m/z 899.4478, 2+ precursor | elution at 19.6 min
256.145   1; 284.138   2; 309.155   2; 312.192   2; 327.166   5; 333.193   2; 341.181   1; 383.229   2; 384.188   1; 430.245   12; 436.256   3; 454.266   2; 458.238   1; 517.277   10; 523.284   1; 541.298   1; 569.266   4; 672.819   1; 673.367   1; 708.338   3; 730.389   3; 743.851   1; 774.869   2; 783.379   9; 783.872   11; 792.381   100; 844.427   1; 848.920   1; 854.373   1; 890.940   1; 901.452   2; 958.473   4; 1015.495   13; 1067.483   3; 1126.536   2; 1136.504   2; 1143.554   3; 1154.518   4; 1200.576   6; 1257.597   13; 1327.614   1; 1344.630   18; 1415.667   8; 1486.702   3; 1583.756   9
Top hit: TLPAASGGQGGGNGGVSPWK (99%)
PTMs: none | Chemical formula: C77H120N24O26 | Precursor error: +0.3 ppm | Matched intensity: 94% | Backbone bonds with an ion: 17 of 19 | Protein match: Propionyl-CoA carboxylase, alpha subunit (pccA, Q1DDA2) | Position in protein: 479-498 | Taxon: Myxococcus xanthus | Measured neutral mass: 1796.881 Da | Stretches of unproven order: G15-V16, W19-K20
Fragment ions: 256.145 [int. PW-CO], 284.138 [int. PW], 312.192 [b3], 327.166 [int. PAAS], 333.193 [y2], 341.181 [int. GVSP], 383.229 [b4], 384.188 [int. PAASG], 430.245 [y3], 436.256 [b5-H2O], 454.266 [b5], 517.277 [y4], 523.284 [b6-H2O], 541.298 [b6], 672.819 [y15²⁺], 673.367 [y6], 708.338 [y16²⁺], 730.389 [y7], 743.851 [y17²⁺], 783.379 [y18-H2O²⁺], 783.872 [y18-NH3²⁺], 792.381 [y18²⁺], 844.427 [y8], 848.920 [y19²⁺], 890.940 [precursor-NH3²⁺], 901.452 [y9], 958.473 [y10], 1015.495 [y11], 1126.536 [y12-NH3], 1143.554 [y12], 1200.576 [y13], 1257.597 [y14], 1327.614 [y15-NH3], 1344.630 [y15], 1415.667 [y16], 1486.702 [y17], 1583.756 [y18]

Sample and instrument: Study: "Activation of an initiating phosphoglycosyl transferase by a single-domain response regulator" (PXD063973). Species of origin: Myxococcus xanthus DK 1622. Experimental condition: strain: DK1622 background; material: cells. Proteolysis: trypsin. Mass spectrometer: Orbitrap Exploris 480. Fragmentation method: HCD.